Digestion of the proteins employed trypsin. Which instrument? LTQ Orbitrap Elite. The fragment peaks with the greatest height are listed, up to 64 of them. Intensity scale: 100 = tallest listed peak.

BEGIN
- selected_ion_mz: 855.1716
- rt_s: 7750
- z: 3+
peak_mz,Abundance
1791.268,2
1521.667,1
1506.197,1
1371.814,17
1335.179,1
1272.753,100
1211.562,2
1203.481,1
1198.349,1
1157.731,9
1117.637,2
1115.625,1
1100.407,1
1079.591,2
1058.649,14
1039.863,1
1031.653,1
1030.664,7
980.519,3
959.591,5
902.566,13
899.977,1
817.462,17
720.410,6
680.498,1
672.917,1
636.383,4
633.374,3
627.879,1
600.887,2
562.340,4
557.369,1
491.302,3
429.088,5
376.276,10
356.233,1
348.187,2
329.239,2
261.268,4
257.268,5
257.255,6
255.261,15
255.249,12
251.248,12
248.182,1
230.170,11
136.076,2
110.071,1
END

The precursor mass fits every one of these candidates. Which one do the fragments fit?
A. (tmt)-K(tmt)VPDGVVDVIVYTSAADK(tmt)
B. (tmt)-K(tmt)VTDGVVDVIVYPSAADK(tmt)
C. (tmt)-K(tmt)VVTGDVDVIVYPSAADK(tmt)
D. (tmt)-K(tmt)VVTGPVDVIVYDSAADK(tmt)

Candidate B.

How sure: 0.99
Annotation: 1272.753 b8, 1371.814 b9, 817.462 y6, 1058.649 b6, 902.566 b4, 230.170 whole tag, 376.276 y1, 1157.731 b7, 1030.664 a6, 720.410 y5, 959.591 b5, 562.340 y3, 633.374 y4, 980.519 y7, 491.302 y2, 1079.591 y8, 136.076 Imm-Y, 627.879 b8-H2O(2+)